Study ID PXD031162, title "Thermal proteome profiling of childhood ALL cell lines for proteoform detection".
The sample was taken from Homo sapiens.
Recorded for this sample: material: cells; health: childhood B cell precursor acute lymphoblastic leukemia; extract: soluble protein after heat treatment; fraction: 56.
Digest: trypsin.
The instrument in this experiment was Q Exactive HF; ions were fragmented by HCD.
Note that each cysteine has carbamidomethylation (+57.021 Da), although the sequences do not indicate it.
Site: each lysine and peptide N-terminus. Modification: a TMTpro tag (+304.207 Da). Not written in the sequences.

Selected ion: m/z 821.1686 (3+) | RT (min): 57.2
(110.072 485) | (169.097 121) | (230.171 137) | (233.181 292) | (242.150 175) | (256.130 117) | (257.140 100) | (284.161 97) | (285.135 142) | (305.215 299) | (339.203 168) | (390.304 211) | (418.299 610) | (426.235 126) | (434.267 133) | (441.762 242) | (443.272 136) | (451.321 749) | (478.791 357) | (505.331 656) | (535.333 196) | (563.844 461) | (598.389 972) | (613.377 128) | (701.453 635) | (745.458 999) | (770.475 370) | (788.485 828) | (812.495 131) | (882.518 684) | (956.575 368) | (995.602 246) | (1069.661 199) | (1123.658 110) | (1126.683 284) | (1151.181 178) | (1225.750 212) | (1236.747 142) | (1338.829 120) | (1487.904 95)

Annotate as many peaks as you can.
745.458 [y3] | 598.389 [y2] | 788.485 [b5] | 451.321 [y1] | 882.518 [y4] | 505.331 [b2] | 701.453 [b4] | 418.299 [b1] | 110.072 [immonium H] | 770.475 [b5-H2O] | 956.575 [b7] | 305.215 [tag ion] | 1126.683 [b9] | 995.602 [y5] | 441.762 [y4++] | 1225.750 [b10] | 390.304 [a1] | 1069.661 [b8] | 242.150 [internal LQ] | 339.203 [internal PALG] | 285.135 [internal HF] | 1236.747 [y7] | 169.097 [internal PA] | 1338.829 [b11] | 256.130 [internal SPA] | 1123.658 [y6] | 257.140 [internal HF-CO] | 284.161 [internal SPV]

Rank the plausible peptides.
1. LSPVSPALGVLQLHFFK	0.99

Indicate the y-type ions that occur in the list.
y1, y2, y3, y4, y5, y6 and y7.

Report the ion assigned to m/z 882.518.
Peak at m/z 882.518, assigned y4: the last 4 residues (HFFK), charge 1+.

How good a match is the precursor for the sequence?
Calc. m/z 821.1657, error +3.5 ppm.